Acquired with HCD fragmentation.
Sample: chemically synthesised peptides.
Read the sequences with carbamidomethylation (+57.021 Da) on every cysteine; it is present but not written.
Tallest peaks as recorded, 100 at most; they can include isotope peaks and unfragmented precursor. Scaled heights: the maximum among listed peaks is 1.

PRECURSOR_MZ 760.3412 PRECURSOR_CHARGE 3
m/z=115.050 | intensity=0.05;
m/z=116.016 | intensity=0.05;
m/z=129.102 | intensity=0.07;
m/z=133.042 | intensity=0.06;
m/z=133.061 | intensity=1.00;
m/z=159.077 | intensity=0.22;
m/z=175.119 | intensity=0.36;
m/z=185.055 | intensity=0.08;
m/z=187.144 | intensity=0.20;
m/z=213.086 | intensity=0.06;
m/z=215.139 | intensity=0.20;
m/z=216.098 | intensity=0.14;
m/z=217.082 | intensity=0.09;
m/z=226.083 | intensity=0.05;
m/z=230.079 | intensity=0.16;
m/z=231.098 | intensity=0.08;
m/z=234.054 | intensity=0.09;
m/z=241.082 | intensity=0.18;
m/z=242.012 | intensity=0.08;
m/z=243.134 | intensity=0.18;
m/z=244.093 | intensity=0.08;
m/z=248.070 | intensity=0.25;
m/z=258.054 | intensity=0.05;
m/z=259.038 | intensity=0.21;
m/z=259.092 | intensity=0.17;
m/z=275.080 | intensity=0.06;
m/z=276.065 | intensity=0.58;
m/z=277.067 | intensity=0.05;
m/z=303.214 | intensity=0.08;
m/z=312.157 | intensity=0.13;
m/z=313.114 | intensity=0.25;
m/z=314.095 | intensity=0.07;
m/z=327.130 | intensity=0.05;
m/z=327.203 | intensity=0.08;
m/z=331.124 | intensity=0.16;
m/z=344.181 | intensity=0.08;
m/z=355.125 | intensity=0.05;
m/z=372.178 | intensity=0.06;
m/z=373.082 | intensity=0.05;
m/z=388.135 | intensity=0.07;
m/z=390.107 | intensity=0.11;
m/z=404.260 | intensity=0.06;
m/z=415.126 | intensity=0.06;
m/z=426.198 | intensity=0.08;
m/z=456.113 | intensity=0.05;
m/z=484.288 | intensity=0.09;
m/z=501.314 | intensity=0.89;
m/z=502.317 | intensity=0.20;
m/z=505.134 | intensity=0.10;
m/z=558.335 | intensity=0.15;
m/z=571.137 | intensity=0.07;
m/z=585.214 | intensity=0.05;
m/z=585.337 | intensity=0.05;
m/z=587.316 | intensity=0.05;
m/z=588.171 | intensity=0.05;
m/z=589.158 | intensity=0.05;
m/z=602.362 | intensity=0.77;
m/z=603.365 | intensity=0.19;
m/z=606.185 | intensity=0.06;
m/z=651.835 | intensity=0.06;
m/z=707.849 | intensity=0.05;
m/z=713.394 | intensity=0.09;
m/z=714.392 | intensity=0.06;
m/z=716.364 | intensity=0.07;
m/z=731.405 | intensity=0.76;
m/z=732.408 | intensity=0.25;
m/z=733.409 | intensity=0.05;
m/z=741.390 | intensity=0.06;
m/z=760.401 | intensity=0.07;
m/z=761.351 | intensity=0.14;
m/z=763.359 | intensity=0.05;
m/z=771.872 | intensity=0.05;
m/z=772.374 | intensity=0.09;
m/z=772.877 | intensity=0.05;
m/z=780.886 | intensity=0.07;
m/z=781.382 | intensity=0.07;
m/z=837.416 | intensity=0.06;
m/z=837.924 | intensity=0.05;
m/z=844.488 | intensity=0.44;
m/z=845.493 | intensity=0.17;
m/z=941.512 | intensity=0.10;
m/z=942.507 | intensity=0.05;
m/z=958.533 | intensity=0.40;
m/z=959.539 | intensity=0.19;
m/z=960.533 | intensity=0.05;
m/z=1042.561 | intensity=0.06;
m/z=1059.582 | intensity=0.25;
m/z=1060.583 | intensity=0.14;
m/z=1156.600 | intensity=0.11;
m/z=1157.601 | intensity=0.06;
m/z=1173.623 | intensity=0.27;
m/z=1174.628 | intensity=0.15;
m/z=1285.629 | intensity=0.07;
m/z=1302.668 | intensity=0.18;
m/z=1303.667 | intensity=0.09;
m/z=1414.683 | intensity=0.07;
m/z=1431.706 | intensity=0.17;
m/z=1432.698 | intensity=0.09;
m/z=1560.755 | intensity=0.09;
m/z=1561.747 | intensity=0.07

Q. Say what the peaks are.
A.
133.042  imm(C(cam))
175.119  y1
187.144  TL-CO internal
213.086  ET-H2O internal
215.139  TL internal
216.098  NT internal
217.082  DT internal
226.083  EN-H2O internal
230.079  ND internal
231.098  ET internal
241.082  EE-H2O internal
243.134  LE internal
244.093  EN internal
248.070  a2
258.054  b2-H2O
259.092  EE internal
275.080  CN internal
276.065  b2
277.067  b2 iso1
303.214  y2
313.114  NDT-H2O internal
327.203  PTK internal
331.124  NDT internal
344.181  TLE internal
372.178  LEE internal
373.082  b3-NH3
388.135  EEE internal
390.107  b3
404.260  y3
484.288  y4-NH3
501.314  y4
502.317  y4 iso1
505.134  b4
585.337  y5-NH3
587.316  y10(2+)
588.171  b5-H2O
589.158  b5-NH3
602.362  y5
603.365  y5 iso1
606.185  b5
651.835  y11(2+)
707.849  y12-NH3(2+)
713.394  y6-H2O
714.392  y6-H2O iso1
716.364  y12(2+)
731.405  y6
732.408  y6 iso1
733.409  y6 iso2
771.872  y13-H2O(2+)
772.374  y13-H2O(2+) iso1
772.877  y13-H2O(2+) iso2
780.886  y13(2+)
781.382  y13(2+) iso1
837.416  y14(2+)
837.924  y14(2+) iso1
844.488  y7
845.493  y7 iso1
941.512  y8-NH3
958.533  y8
959.539  y8 iso1
1042.561  y9-NH3
1059.582  y9
1060.583  y9 iso1
1156.600  y10-NH3
1157.601  y10-NH3 iso1
1173.623  y10
1174.628  y10 iso1
1285.629  y11-NH3
1302.668  y11
1303.667  y11 iso1
1414.683  y12-NH3
1431.706  y12
1432.698  y12 iso1
1560.755  y13
1561.747  y13 iso1

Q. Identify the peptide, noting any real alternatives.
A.
* DCNDTLEEENTNLETPTKR | 99%